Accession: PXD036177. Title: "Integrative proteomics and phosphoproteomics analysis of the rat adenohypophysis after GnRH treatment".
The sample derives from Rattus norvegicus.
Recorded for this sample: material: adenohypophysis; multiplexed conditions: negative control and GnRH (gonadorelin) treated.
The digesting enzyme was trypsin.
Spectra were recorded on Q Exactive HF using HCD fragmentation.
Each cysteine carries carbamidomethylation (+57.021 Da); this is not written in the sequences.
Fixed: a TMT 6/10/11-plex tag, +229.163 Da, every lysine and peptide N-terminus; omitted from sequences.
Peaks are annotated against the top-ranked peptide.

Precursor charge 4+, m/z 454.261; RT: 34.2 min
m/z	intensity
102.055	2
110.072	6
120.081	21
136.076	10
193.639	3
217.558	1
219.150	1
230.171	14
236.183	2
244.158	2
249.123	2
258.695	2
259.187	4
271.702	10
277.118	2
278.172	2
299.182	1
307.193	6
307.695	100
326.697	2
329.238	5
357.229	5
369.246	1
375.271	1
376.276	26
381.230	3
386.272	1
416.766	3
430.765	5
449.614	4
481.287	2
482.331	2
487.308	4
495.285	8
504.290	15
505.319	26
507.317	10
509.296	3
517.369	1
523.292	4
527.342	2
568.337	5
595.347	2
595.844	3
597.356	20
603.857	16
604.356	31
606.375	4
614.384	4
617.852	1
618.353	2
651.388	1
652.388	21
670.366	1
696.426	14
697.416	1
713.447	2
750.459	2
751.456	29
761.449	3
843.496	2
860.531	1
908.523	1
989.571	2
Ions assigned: [(376.276, "y1 +K"), (507.317, "y2 +M"), (606.375, "y3 +V"), (329.238, "b1 +V"), (527.342, "b3 +PT"), (761.449, "b5 +PH"), (381.230, "b5²⁺"), (908.523, "b6 +F"), (523.292, "b7²⁺ +H"), (110.072, "immonium H"), (120.081, "immonium F"), (136.076, "immonium Y"), (230.171, "intact tag")]
What it could be:
#1 VPTPHFHYVMK (0.99)
Modifications: only the fixed ones; Formula: C81[13C]8H134N18[15N]2O18S; Explained intensity: 22%; Bonds covered: 8 of 10; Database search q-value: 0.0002; Observed mass: 1813.015 Da; Residues the ladder does not order: P2-T3, P4-H5